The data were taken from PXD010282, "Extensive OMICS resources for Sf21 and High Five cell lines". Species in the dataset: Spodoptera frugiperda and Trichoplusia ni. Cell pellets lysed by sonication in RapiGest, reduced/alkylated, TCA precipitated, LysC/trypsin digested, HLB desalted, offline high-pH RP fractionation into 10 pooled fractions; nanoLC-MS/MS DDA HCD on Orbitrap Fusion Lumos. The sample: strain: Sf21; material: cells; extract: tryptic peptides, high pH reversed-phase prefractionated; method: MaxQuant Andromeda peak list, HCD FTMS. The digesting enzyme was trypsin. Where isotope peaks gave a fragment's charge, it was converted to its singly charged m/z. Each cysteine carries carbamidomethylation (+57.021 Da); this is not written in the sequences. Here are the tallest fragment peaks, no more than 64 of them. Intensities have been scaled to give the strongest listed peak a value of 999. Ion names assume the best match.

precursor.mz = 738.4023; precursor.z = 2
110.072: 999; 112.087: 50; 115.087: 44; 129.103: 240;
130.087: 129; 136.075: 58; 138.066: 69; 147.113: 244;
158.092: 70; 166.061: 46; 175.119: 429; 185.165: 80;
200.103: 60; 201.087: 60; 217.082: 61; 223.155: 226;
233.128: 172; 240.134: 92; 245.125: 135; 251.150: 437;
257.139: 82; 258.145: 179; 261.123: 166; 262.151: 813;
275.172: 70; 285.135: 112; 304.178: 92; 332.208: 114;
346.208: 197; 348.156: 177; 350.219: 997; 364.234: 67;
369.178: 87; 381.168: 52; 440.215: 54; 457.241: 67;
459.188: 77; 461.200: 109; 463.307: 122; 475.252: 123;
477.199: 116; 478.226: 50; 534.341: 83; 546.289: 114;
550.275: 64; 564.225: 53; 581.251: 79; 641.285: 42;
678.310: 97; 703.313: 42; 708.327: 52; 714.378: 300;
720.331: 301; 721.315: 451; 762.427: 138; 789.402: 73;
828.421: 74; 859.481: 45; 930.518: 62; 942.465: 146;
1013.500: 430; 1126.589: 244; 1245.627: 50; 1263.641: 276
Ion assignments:
147.113: y1 +K
275.172: y2 +Q
346.208: y3 +A
475.252: y4 +E
546.289: y5 +A
714.378: y7 +PA
828.421: y8 +N
942.465: y9 +N
1013.500: y10 +A
1126.589: y11 +L
1263.641: y12 +H
350.219: b3 +VLH
463.307: b4 +L
534.341: b5 +A
762.427: b7 +NN
859.481: b8 +P
930.518: b9 +A
129.103: y1-18
130.087: y1-17
258.145: y2-17
457.241: y4-18
1245.627: y12-18
332.208: b3-18
185.165: a2
200.103: AQ internal
201.087: AE internal
223.155: LH-28 internal
240.134: PAA internal
251.150: LH internal
364.234: LHL internal
369.178: PAAE internal
440.215: PAAEA internal
110.072: Imm-H
Peptide call: VLHLANNPAAEAQK, 0.99
Error: +0.6 ppm; Backbone bonds with an ion: 12 of 13; Observed mass: 1474.790 Da